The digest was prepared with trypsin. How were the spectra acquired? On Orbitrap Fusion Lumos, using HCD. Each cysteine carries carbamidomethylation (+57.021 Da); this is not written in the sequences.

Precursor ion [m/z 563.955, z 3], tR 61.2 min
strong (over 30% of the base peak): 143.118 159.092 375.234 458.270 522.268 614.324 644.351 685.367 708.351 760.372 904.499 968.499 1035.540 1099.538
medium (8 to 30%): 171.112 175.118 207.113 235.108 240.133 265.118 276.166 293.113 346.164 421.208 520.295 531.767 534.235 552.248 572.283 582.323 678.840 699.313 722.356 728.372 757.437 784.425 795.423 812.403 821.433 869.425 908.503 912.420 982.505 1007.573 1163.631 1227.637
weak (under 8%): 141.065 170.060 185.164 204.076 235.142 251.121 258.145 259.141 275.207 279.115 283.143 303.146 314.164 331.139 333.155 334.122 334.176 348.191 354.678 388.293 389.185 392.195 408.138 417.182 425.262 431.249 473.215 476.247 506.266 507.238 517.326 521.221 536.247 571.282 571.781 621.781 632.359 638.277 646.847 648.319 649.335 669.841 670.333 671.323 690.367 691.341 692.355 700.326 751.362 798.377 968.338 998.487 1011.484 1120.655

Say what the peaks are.
175.118: y1 +R, 276.166: y2 +T, 375.234: y3 +V, 522.268: y4 +M(ox), 708.351: y5 +W, 354.678: y5^2, 821.433: y6 +L, 968.499: y7 +F, 1099.538: y8 +M, 1227.637: y9 +K, 614.324: y9^2, 678.840: y10^2 +E, 760.372: y11^2 +Y, 171.112: b2 +AV, 334.176: b3 +Y, 722.356: b6 +EKM, 869.425: b7 +F, 982.505: b8 +L, 259.141: y2-17, 458.270: y4-64, 644.351: y5-64, 346.164: y5-17^2, 757.437: y6-64, 904.499: y7-64, 1035.540: y8-64, 1163.631: y9-64, 582.323: y9-64^2, 646.847: y10-64^2, 669.841: y10-18^2, 670.333: y10-17^2, 728.372: y11-64^2, 751.362: y11-18^2, 143.118: a2, 240.133: internal-EK-18, 251.121: internal-MF-28, 258.145: internal-EK, 265.118: internal-YE-28, 279.115: internal-MF, 293.113: internal-YE, 334.122: internal-WM(ox), 389.185: internal-EKM, 421.208: internal-YEK, 520.295: internal-KMFL, 534.235: internal-WM(ox)VT, 552.248: internal-YEKM, 159.092: immonium W

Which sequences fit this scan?
AVYEKMFLWM(ox)VTR
Confidence in the match: very high, 99%

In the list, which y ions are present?
y1, y2, y3, y4, y5, y6, y7, y8, y9, y10 and y11.